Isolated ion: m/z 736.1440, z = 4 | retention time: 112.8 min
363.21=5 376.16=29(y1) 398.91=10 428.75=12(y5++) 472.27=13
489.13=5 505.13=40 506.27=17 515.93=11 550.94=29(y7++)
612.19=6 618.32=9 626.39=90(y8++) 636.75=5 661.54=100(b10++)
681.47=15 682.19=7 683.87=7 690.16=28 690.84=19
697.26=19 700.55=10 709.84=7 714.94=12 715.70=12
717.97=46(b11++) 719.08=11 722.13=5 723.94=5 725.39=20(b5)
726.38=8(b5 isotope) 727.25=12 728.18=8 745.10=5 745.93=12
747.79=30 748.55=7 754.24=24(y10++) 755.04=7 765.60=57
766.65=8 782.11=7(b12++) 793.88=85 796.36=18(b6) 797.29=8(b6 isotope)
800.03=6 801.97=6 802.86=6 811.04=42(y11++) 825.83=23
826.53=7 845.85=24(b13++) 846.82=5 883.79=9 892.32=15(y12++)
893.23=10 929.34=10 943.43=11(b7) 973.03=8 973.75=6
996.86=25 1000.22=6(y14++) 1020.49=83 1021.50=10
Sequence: (tmt)-GLVLIAFSQYLQQC(triox)PFDEHVK(tmt)
Probability correct: 90%
Next best: none close
PTMs: a TMT 6/10/11-plex tag on the N-terminus, trioxidation on C14 and a TMT 6/10/11-plex tag on K21
Molecular formula: C129[13C]8H211N29[15N]2O38S
Monoisotopic mass: 2940.5461 Da
Precursor error: +0.3 ppm
Matched intensity: 40%
Source protein: Albumin (ALB, P02769)
Precursor neutral mass: 2940.547 Da
Order taken from the database: G1-I5, S8-Q9, P15-F16, D17-V20

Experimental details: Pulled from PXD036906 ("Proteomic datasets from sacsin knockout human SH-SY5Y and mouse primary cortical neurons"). Biological source: Mus musculus. Proteins were subjected to digestion with trypsin. Which fragmentation method? CID. The fragment scans are low resolution (about ±0.5 m/z).